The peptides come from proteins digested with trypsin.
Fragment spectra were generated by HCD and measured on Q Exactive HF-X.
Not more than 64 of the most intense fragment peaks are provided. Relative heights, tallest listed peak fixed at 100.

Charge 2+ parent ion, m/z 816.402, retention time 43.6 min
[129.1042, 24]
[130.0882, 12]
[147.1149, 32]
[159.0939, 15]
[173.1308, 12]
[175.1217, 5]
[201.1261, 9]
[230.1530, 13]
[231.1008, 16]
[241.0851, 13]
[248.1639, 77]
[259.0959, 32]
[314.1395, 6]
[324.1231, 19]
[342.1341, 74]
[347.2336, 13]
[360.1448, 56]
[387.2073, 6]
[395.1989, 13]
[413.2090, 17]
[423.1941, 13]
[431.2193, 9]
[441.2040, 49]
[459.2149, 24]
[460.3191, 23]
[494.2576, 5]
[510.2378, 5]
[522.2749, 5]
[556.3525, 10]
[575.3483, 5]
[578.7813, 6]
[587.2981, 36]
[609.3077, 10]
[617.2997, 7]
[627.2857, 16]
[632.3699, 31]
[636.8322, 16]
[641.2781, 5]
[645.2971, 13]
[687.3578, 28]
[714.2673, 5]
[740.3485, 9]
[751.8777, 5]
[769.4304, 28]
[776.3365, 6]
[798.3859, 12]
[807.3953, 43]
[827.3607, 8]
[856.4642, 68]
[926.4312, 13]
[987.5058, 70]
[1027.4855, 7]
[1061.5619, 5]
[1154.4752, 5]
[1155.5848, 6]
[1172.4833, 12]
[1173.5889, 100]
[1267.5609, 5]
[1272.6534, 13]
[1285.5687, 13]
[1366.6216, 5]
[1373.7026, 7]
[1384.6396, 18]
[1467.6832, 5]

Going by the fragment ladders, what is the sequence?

The 2+ precursor ion, m/z 816.402, has neutral mass 1630.789 Da.

y series | from C-terminus | start H2O + H+ (19.018):
y1 147.1149: +128.0971 = K
y2 248.1639: +101.0490 = T
y3 347.2336: +99.0697 = V
y4 460.3191: +113.0855 = L/I
y5 575.3483: +115.0292 = D
y6 632.3699: +57.0216 = G
y7 769.4304: +137.0605 = H
y8 856.4642: +87.0338 = S
y9 987.5058: +131.0416 = M
y10 1173.5889: +186.0831 = W
y11 1272.6534: +99.0645 = V
y12 1373.7026: +101.0492 = T
From the last y ion up to MH+: 258.09 = perhaps E + E

b fragments, read from the N-terminus, starting with one proton (1.007):
b2 259.0959: +258.0886 = perhaps E + E
b3 360.1448: +101.0489 = T
b4 459.2149: +99.0701 = V
b5 645.2971: +186.0822 = W
b6 776.3365: +131.0394 = M
b ion 1172.4833: +396.1468 = residues left unassigned
b ion 1285.5687: +113.0854 = L/I
b ion 1384.6396: +99.0709 = V
Going from the last b ion to the whole peptide (MH+ minus water): 229.15 = tentatively K + T, order unknown

Partial sequence: <gap 258.0886>TVWMSHGDLVTK. Any L could be I.

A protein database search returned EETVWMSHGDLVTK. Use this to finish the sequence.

EE weighs 258.085, for the gap of 258.0886.
Peptide mass: 1630.766 Da (calculated).

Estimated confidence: near certain
Annotation: y1-H2O = 129.1042; y1-NH3 = 130.0882; y1 = 147.1149; Imm-W = 159.0939; internal TV-CO = 173.1308; internal TV = 201.1261; y2-H2O = 230.1530; a2 = 231.1008; b2-H2O = 241.0851; y2 = 248.1639; b2 = 259.0959; b3-H2O = 342.1341; y3 = 347.2336; b3 = 360.1448; internal TVW = 387.2073; a4 = 431.2193; b4-H2O = 441.2040; b4 = 459.2149; y4 = 460.3191; y9^2 = 494.2576; y5 = 575.3483; y10-NH3^2 = 578.7813; y10^2 = 587.2981; a5 = 617.2997; b5-H2O = 627.2857; y6 = 632.3699; y11^2 = 636.8322; b5 = 645.2971; y12^2 = 687.3578; y13^2 = 751.8777; y7 = 769.4304; b6 = 776.3365; precursor-H2O^2 = 807.3953; y8 = 856.4642; y9 = 987.5058; b10-H2O = 1154.4752; y10-H2O = 1155.5848; b10 = 1172.4833; y10 = 1173.5889; b11-H2O = 1267.5609; y11 = 1272.6534; b11 = 1285.5687; b12-H2O = 1366.6216; y12 = 1373.7026; b12 = 1384.6396; b13-H2O = 1467.6832